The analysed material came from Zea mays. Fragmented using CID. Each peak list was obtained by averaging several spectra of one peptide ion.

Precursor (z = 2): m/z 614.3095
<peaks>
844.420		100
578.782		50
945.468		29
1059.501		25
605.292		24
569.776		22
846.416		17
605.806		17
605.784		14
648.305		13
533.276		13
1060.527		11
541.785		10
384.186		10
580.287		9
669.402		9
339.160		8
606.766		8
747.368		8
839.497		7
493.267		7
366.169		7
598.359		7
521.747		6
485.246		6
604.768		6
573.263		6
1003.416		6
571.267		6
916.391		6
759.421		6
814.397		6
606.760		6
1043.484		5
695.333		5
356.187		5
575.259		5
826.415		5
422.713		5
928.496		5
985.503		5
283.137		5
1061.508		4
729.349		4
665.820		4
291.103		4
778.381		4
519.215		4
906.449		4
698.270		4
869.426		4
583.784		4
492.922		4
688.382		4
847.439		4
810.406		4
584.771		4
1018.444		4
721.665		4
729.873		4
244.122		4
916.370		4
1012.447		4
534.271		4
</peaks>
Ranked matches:
1. APNTPVDWATR	0.99
Chemical formula: C54H82N16O17
Calculated mass: 1226.6044 Da
Intensity explained: 57%
Stretches of unproven order: W8-R11
Peak annotations:
m/z 533.276: y4
m/z 648.305: y5
m/z 747.368: y6
m/z 844.420: y7
m/z 422.713: y7^2
m/z 945.468: y8
m/z 1059.501: y9
m/z 578.782: y10^2
m/z 283.137: b3
m/z 384.186: b4
m/z 695.333: b7
m/z 826.415: y7-H2O
m/z 521.747: y9-NH3^2
m/z 569.776: y10-H2O^2
m/z 366.169: b4-H2O
m/z 356.187: a4
m/z 605.292: precursor-H2O^2
m/z 605.784: precursor-NH3^2
m/z 534.271: y4 M+1